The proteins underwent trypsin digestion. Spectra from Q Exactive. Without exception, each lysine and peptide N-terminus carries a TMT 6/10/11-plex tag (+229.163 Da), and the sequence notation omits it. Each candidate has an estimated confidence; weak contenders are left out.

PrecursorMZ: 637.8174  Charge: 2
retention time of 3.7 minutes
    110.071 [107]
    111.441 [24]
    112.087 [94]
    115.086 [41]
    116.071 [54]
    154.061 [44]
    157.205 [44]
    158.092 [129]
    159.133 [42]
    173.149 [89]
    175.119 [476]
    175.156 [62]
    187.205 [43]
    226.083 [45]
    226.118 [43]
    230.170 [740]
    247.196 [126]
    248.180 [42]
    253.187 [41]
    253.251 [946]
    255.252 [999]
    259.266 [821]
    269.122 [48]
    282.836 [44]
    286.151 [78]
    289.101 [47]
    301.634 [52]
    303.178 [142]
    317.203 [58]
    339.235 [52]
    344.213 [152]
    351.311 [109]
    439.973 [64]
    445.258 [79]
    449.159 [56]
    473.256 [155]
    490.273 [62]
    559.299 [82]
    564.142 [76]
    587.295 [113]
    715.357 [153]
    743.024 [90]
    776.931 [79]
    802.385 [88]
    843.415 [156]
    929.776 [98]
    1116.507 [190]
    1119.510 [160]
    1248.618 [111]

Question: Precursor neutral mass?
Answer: 1273.620 Da, calculated as (m/z − 1.00728) × 2.

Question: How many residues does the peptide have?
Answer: A total of 8 residues.

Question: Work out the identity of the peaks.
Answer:
  175.119 y1
  303.178 y2
  802.385 y6
  344.213 b1
  473.256 b2
  587.295 b3
  715.357 b4
  843.415 b5
  158.092 y1-NH3
  286.151 y2-NH3
  445.258 a2
  559.299 a3
  112.087 imm. R-NH3
  230.170 intact tag

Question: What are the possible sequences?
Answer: NENQQEQR
Match confidence: confident

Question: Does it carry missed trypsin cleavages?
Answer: None.

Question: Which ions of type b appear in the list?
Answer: b1, b2, b3, b4 and b5.

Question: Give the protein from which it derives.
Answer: Vicilin (P13918, Pisum sativum), residues 327 to 334; it is shared, with other genes numbering 2.